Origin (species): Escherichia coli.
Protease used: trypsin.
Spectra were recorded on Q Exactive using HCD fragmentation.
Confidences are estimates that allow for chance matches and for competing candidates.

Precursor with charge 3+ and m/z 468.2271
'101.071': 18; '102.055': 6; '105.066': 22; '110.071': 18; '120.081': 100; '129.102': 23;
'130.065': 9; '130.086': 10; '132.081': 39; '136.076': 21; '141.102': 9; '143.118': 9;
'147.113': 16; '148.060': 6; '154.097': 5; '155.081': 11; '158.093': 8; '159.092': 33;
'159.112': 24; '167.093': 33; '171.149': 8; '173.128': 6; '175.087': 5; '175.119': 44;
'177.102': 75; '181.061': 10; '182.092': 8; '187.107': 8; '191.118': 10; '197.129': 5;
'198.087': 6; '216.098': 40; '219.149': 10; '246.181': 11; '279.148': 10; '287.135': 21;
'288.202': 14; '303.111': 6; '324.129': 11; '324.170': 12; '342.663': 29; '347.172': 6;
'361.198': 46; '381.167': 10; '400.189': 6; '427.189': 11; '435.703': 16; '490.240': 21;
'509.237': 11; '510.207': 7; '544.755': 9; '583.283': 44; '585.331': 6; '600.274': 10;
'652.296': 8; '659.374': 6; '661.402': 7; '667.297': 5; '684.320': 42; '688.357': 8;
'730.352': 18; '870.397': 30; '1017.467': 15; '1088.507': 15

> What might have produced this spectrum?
{"VSQAFWH(+57.02)EWR": 0.90}

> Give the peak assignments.
101.071 [immonium Q], 102.055 [immonium E], 110.071 [immonium H], 120.081 [immonium F], 158.093 [y1-17], 159.092 [immonium W], 159.112 [a2], 175.119 [y1], 187.107 [b2], 198.087 [internal SQ-18], 216.098 [internal SQ], 287.135 [internal SQA], 324.129 [internal H(+57.02)E], 342.663 [y4^2], 347.172 [internal QAF], 361.198 [y2], 381.167 [internal WH(+57.02)], 427.189 [y5-17^2], 435.703 [y5^2], 490.240 [y3], 509.237 [y6^2], 510.207 [internal WH(+57.02)E], 544.755 [y7^2], 600.274 [y8-17^2], 652.296 [y9^2], 667.297 [y4-17], 684.320 [y4], 870.397 [y5], 1017.467 [y6], 1088.507 [y7]

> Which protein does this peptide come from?
Fumarate reductase flavoprotein subunit (frdA, P00363), residues 291 to 300.

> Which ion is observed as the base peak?
Peak at m/z 120.081, assigned immonium F: the immonium ion of phenylalanine.

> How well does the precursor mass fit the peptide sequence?
The m/z should be 468.2265 in theory, so the error is +1.2 ppm.